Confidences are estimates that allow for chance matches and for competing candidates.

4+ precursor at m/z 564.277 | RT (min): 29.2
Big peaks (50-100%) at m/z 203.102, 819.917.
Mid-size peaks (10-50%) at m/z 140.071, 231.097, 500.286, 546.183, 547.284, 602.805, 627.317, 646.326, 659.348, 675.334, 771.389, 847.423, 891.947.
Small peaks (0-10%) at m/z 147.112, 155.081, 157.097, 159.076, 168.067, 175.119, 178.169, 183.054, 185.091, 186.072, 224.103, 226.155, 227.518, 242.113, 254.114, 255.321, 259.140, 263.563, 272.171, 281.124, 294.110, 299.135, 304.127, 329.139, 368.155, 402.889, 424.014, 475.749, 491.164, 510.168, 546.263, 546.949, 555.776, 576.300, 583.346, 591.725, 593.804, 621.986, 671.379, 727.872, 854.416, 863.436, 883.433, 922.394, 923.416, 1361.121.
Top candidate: TESGPGSPSHLSNRPSSGGSVTR (0.99)
PTMs: none; Formula: C90H148N32O36; Calculated monoisotopic mass: 2253.0734 Da; Cleavages seen: 12 of 22; Stretches of unproven order: T1-E2, S12-R14, P15-T22
Peak annotations:
ion	m/z
y1	175.119
y9	847.423
y12 2+	602.805
y13 2+	659.348
y14 2+	727.872
y15 2+	771.389
y16 2+	819.917
y16 3+	546.949
y17 2+	863.436
y18 2+	891.947
y19 3+	627.317
y20 3+	646.326
y21 3+	675.334
b2	231.097
y2-NH3	259.140
y12-H2O 2+	593.804
y17-H2O 2+	854.416
y18-NH3 2+	883.433
a2	203.102
internal GP	155.081
internal SP-CO	157.097
internal SP	185.091
internal SGP-H2O	224.103
internal SGP	242.113
internal SGPG	299.135
y16 3+ iso1	547.284

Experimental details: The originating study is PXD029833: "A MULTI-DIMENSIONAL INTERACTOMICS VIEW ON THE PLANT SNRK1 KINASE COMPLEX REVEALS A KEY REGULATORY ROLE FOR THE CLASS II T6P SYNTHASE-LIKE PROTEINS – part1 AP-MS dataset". This sample is of Arabidopsis thaliana origin. Proteins were cut into peptides with trypsin.